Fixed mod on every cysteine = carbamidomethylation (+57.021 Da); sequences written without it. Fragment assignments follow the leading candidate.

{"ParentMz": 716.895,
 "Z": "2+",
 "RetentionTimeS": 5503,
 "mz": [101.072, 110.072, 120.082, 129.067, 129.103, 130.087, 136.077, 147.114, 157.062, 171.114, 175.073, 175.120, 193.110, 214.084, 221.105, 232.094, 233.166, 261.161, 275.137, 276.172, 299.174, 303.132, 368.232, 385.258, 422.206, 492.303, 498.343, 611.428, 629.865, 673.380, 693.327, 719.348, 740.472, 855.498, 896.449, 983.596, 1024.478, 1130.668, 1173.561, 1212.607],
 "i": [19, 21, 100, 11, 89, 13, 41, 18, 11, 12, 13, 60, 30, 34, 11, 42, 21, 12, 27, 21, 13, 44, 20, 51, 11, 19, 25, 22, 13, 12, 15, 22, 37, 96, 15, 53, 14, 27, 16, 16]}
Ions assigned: internal GA-CO = 101.072, Imm-F = 120.082, internal GA = 129.067, b2-H2O = 157.062, b2 = 175.073, y1 = 175.120, b3-H2O = 214.084, b3 = 232.094, a4 = 275.137, internal FK = 276.172, b4 = 303.132, y3-NH3 = 368.232, y3 = 385.258, y8^2 = 492.303, y4 = 498.343, y5 = 611.428, y11^2 = 629.865, y12^2 = 673.380, b7 = 693.327, y6 = 740.472, y7 = 855.498, y8 = 983.596, y9 = 1130.668
Proposed peptide: SSGAFKDEILPIR [0.99]
PTMs: none
Theoretical neutral mass: 1431.7722 Da
Matched intensity: 67%
Bond coverage: 11 of 12
Species: Candida albicans
Stretches of unproven order: P11-I12

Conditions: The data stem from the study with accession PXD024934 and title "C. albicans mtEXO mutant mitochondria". The biological material was derived from Candida albicans. Conditions of this sample: material: isolated mitochondria; extract: FASP trypsin digest. Enzymatic digestion was performed using trypsin. Spectra were recorded on LTQ Orbitrap Elite using HCD fragmentation.